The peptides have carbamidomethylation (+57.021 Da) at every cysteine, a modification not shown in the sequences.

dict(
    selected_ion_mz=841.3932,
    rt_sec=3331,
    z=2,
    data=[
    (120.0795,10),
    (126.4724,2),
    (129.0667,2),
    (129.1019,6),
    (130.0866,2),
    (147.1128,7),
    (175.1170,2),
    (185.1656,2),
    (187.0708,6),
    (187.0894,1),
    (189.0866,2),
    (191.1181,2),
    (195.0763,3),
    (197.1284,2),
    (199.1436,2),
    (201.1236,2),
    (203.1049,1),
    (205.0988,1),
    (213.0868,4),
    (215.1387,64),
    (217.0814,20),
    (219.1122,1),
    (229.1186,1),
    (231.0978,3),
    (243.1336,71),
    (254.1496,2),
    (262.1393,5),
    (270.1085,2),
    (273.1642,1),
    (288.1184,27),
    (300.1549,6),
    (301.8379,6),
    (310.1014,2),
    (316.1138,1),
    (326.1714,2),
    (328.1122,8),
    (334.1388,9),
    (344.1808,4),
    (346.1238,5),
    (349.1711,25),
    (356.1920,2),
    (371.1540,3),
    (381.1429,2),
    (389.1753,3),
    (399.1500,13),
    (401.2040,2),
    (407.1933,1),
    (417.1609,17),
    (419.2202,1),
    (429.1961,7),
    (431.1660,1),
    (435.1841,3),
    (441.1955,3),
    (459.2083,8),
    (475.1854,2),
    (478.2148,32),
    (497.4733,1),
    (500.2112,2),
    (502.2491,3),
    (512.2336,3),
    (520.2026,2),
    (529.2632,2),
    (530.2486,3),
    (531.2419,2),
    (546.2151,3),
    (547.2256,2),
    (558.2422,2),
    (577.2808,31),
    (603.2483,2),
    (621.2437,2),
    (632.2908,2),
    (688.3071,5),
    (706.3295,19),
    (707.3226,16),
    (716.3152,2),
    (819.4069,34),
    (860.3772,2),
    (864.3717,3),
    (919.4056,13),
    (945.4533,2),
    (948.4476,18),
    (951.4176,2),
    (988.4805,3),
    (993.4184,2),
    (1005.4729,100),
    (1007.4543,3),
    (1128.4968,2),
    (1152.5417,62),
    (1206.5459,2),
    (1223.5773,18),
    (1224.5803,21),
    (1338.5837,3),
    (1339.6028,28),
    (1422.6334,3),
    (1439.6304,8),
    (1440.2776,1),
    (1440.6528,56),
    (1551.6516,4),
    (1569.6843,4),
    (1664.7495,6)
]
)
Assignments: y9 1005.4729; b2 243.1336; a2 215.1387; y10 1152.5417; y7 819.4069; y4 478.2148; y5 577.2808; internal TDA 288.1184; y3 349.1711; y11 13C 1224.5803; internal TD 217.0814; y6 706.3295; y8 948.4476; y11 1223.5773; internal ETDA 417.1609; imm F 120.0795; internal DAF 334.1388; internal ETD-H2O 328.1122; b4 459.2083; internal GEIE 429.1961; y1 147.1128; internal DA 187.0708; y1-H2O 129.1019; internal GEI 300.1549; y6-H2O 688.3071; y2 262.1393; internal ETD 346.1238; b3 344.1808; internal ET-H2O 213.0868; y14-NH3 1551.6516; y13-NH3 1422.6334; b4-H2O 441.1955; b5 530.2486; internal TDAF 435.1841; b5-H2O 512.2336; internal ET 231.0978; a5 502.2491; internal TDA-H2O 270.1085; internal AF-CO 191.1181; y11-NH3 1206.5459; y7-H2O^2 401.2040; y1-NH3 130.0866; internal TD-CO 189.0866; b3-H2O 326.1714; internal EV-CO 201.1236; internal AF 219.1122; internal FG 205.0988; internal EV 229.1186
Sequences that fit:
- IETDAFGEIEVESDK (0.99)
PTMs: none
Theoretical neutral mass: 1680.7730 Da
Matched intensity: 75%
Backbone bonds with an ion: 13 of 14
Precursor neutral mass: 1680.772 Da
Order not shown by the fragments: I1-E2

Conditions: The sample under study is from Sordaria macrospora. The sample: strain: R19027 (wild type); genotype: wild type; genome: PRJNA391581; material: mycelium; time: 7 days; medium: BMM liquid medium; method: trypsin digestion, pH 8. Digestion protease: trypsin.